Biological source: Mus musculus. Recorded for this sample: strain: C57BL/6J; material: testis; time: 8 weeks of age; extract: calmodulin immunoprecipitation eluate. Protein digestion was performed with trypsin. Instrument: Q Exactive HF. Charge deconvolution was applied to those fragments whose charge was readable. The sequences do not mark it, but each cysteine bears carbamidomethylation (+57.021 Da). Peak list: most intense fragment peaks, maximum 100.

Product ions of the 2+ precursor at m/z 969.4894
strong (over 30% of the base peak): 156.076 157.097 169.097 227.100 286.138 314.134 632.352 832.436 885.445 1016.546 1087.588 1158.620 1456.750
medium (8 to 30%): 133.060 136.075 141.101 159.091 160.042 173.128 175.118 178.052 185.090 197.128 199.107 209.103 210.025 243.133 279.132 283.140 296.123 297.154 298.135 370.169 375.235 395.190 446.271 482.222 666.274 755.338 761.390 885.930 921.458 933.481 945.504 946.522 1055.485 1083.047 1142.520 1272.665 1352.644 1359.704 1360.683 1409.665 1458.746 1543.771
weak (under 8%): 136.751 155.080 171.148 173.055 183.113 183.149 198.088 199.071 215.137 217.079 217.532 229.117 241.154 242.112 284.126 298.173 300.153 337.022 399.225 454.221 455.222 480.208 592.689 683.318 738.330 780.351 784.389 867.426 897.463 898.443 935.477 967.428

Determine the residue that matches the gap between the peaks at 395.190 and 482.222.
Gap of 87.032 observed, consistent with residue mass 87.032 for serine (S).

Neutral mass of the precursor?
1936.964 Da = 2 × (m/z − 1.00728).

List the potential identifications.
PAPESPSNAAALAEWASIR
Assignment confidence: 99%

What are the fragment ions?
a2 141.10; SP-CO internal 157.10; immonium W 159.09; b2 169.10; y1 175.12; SP internal 185.09; PE-CO internal 199.11; PE internal 227.10; PES-H2O internal 296.12; PES internal 314.13; PSNA internal 370.17; y3 375.24; b4 395.19; y4 446.27; b5 482.22; y5 632.35; y6 761.39; b8 780.35; y7 832.44; y17(2+) 885.45; y8 945.50; y9 1016.55; y10 1087.59; y11 1158.62; y12 1272.67; y13 1359.70; y14 1456.75; y15 1543.77

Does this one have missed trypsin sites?
No missed sites.